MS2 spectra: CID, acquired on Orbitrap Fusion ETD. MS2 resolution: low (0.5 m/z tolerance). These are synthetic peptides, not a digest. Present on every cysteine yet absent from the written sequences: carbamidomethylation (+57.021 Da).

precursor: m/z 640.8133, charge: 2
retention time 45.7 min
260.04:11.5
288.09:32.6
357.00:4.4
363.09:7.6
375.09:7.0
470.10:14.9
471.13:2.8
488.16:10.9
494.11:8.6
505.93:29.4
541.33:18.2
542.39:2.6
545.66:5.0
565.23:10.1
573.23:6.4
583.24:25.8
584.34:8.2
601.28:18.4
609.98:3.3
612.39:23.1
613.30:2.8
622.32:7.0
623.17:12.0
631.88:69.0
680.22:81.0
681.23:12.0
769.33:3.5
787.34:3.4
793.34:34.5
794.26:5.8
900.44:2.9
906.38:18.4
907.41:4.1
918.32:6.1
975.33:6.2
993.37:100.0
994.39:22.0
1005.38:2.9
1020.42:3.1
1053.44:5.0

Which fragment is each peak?
363.09 y(3)+ +SEK, 494.11 y(4)+ +M, 623.17 y(5)+ +E, 680.22 y(6)+ +G, 793.34 y(7)+ +L, 906.38 y(8)+ +L, 993.37 y(9)+ +S, 288.09 b(2)+ +TW, 375.09 b(3)+ +S, 488.16 b(4)+ +L, 601.28 b(5)+ +L, 787.34 b(7)+ +GE, 918.32 b(8)+ +M, 1005.38 b(9)+ +S, 975.33 y(9)-H2O+, 357.00 b(3)-H2O+, 470.10 b(4)-H2O+, 583.24 b(5)-H2O+, 769.33 b(7)-H2O+, 900.44 b(8)-H2O+, 260.04 a(2)+, 573.23 a(5)+, 631.88 parent-H2O++, 584.34 b(5)-H2O+ isotope, 681.23 y(6)+ isotope, 794.26 y(7)+ isotope, 907.41 y(8)+ isotope, 994.39 y(9)+ isotope

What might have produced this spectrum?
TWSLLGEMSEK - near certain

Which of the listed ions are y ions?
y3, y4, y5, y6, y7, y8 and y9.

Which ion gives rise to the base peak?
The ion at m/z 993.37 is y(9)+, corresponding to the last 9 residues (SLLGEMSEK), charge 1+.